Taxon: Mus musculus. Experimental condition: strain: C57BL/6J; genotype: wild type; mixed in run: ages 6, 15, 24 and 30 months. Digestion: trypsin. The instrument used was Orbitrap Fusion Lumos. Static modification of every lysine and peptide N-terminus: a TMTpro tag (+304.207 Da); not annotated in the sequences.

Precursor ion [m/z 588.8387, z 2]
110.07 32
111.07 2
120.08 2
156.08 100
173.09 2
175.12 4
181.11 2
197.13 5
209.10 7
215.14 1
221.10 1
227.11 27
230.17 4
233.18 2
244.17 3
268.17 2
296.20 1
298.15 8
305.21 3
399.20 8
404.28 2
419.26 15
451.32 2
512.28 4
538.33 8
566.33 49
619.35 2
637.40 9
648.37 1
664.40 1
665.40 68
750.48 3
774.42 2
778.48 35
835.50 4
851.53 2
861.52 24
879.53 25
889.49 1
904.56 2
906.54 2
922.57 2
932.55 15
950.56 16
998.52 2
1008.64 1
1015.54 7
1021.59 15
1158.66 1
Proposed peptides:
  NFVLTAAH [almost certain]
Calculated monoisotopic mass: 1175.6623 Da
Precursor mass error: +0.4 ppm
Share of listed intensity explained: 88%
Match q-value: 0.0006
Observed mass: 1175.663 Da
Cleavage: one end was not made by the enzyme
Stretches of unproven order: none
Labelled peaks: 110.07 is imm(H), 111.07 is imm(H)+i, 120.08 is imm(F), 156.08 is y1, 173.09 is int(TA), 197.13 is int(LT-18), 209.10 is y2-18, 215.14 is int(LT), 227.11 is y2, 298.15 is y3, 305.21 is tag ion, 399.20 is y4, 419.26 is b1, 512.28 is y5, 538.33 is a2, 566.33 is b2, 637.40 is a3, 648.37 is b3-17, 665.40 is b3, 750.48 is a4, 778.48 is b4, 851.53 is a5, 861.52 is b5-18, 879.53 is b5, 922.57 is a6, 932.55 is b6-18, 950.56 is b6